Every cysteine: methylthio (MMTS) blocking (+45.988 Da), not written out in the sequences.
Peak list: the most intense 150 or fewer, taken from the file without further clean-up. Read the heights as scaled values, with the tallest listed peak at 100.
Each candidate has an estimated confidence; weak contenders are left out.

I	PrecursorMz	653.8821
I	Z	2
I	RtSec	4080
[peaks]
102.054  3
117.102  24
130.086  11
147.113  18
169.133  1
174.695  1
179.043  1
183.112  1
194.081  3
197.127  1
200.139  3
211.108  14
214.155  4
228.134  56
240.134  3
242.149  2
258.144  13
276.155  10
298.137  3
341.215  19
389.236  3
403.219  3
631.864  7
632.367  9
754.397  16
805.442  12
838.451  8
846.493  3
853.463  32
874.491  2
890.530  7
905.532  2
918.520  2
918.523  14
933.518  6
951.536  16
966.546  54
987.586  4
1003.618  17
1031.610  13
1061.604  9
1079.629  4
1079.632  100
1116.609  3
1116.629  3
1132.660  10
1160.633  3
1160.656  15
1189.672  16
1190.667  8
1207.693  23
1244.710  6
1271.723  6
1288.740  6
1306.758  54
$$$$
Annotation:
102.05  imm E
130.09  y1-NH3
147.11  y1
200.14  a2
211.11  b2-NH3
214.16  int QL-CO
228.13  b2
242.15  int QL
258.14  y2-H2O
276.16  y2
341.22  b3
389.24  y3
754.40  y6
805.44  b7
853.46  y7
890.53  a8
918.52  b8
966.55  y8
1003.62  a9
1031.61  b9
1079.63  y9
1132.66  a10
1160.66  b10
1189.67  y10-H2O
1190.67  y10-H2O isotope
1207.69  y10
1306.76  p
Candidate peptides:
  VQLLVTEIIEK with a sodium ion in place of a proton (+21.982 Da); the site is not settled, highly likely, 90%
From protein: Vitellogenin (E1AW13)

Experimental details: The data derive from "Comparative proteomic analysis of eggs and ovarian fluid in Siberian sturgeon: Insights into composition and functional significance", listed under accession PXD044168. Taxonomy: Acipenser baerii. Proteins were digested with trypsin. These spectra were measured on Orbitrap Exploris 480.